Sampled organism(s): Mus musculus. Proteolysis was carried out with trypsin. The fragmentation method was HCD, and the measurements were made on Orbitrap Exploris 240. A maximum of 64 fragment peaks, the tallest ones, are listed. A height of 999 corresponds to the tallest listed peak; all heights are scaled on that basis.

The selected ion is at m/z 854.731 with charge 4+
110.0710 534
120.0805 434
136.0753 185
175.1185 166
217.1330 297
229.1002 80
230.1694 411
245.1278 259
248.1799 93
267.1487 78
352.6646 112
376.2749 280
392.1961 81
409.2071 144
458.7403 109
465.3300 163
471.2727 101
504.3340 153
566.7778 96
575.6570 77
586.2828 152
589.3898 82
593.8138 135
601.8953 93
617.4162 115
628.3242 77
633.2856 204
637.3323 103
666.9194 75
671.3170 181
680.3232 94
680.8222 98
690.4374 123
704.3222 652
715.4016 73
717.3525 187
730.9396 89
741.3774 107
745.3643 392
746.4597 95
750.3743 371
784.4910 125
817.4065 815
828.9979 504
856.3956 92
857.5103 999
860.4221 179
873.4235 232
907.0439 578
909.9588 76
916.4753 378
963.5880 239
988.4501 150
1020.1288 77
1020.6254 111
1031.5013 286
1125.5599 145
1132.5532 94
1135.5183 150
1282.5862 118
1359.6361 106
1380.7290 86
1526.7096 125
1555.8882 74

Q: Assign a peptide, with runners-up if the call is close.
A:
1. [+229.1629]-GGC[+57.0215]EAIVDTGTSLLVGPVEEVK[+229.1629]ELQK[+229.1629], secure

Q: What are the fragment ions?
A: 230.1694 whole tag, 376.2749 y1, 504.3340 y2, 601.8953 y6++, 617.4162 y3, 633.2856 b4, 704.3222 b5, 730.9396 y8++, 746.4597 y4, 817.4065 b6, 828.9979 y10++, 857.5103 y11++, 907.0439 y12++, 916.4753 b7, 963.5880 y13++, 1020.1288 y14++, 1020.6254 y14++ isotope, 1031.5013 b8, 1132.5532 b9, 1359.6361 b12-H2O

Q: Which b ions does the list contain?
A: b4, b5, b6, b7, b8 and b9.

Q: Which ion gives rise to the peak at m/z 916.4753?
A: The peak at m/z 916.4753 belongs to b7, i.e. the first 7 residues (GGCEAIV), charge 1+.